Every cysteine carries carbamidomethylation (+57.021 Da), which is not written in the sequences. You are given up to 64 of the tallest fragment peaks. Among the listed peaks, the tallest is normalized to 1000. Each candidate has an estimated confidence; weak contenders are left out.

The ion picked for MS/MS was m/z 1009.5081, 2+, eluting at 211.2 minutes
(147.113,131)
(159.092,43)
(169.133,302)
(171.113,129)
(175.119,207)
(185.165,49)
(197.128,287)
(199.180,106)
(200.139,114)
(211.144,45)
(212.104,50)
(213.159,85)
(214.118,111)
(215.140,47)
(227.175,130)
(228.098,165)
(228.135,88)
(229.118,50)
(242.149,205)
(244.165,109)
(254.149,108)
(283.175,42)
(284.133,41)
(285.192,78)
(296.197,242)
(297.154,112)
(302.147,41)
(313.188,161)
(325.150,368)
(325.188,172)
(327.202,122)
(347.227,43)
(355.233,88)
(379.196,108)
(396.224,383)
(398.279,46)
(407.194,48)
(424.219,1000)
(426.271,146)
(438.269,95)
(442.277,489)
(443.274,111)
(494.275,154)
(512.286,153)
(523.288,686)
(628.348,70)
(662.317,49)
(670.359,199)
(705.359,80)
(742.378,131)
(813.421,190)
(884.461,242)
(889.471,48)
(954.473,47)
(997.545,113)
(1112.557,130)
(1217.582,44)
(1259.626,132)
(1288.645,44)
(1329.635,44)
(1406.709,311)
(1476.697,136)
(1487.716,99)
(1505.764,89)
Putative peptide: MANPVVFFDIAANGEPLGR
Est. probability: 99%
Intensity explained: 25%; Bond coverage: 11 of 18; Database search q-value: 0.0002; Neutral mass: 2017.002 Da; Residues whose order the peaks leave open: M1-V5, G14-E15, P16-G18
Interpreted peaks: 442.277 (y4), 1406.709 (y13), 884.461 (y9), 296.197 (internal PVV), 175.119 (y1), 813.421 (y8), 1259.626 (y12), 742.378 (y7), 1112.557 (y11), 997.545 (y10), 1505.764 (y14), 705.359 (internal PVVFFD), 628.348 (y6)

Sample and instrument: In terms of species, the sample is from Taeniopygia guttata. Experimental condition: run type: fraction series; extract: RIPA buffer protein extract, SDS-PAGE in-gel tryptic digest. Proteolysis: trypsin. Instrument = Q Exactive; fragmentation = HCD.